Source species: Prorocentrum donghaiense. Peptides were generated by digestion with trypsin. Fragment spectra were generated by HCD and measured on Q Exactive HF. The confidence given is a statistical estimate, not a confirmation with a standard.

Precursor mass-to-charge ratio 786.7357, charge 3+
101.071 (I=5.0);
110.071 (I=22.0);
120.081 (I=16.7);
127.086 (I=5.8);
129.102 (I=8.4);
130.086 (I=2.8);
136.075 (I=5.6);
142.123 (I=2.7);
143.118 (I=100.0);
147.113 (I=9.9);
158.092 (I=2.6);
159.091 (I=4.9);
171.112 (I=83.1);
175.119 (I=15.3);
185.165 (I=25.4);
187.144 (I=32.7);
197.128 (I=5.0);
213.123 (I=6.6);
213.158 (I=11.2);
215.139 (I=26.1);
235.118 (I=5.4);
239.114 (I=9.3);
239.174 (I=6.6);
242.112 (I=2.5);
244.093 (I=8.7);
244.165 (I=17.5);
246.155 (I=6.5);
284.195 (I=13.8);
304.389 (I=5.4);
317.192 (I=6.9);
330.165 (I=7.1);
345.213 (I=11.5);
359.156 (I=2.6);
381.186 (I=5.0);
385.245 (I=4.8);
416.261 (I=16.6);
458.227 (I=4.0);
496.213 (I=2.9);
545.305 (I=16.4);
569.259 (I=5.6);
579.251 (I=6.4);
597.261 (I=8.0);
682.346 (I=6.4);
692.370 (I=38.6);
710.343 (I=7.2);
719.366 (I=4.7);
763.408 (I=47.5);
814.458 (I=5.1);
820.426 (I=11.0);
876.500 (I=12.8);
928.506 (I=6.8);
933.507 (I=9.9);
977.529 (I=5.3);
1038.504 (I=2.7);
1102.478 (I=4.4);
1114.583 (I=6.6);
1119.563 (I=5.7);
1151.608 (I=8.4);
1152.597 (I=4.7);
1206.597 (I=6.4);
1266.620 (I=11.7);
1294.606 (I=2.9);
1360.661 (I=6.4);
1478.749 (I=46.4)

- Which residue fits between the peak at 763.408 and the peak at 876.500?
  Between the peaks lies a gap of 113.092, matching leucine or isoleucine (L/I), for which the residue mass is 113.084.

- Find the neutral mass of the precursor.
  Computed: 2357.185 Da. Method: (m/z − 1.00728) × 3.

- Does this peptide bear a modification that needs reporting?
  No, none to report.

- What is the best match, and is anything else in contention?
  TTVVDAATHPVDSSTIAFEVAAR, 99%

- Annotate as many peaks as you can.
  110.07 imm(H)
120.08 imm(F)
158.09 y1-17
175.12 y1
246.16 y2
317.19 y3
359.16 DAAT internal
381.19 AATH internal
416.26 y4
545.31 y5
692.37 y6
719.37 y21(3+)
763.41 y7
876.50 y8
977.53 y9
1151.61 y11
1266.62 y12
1294.61 b13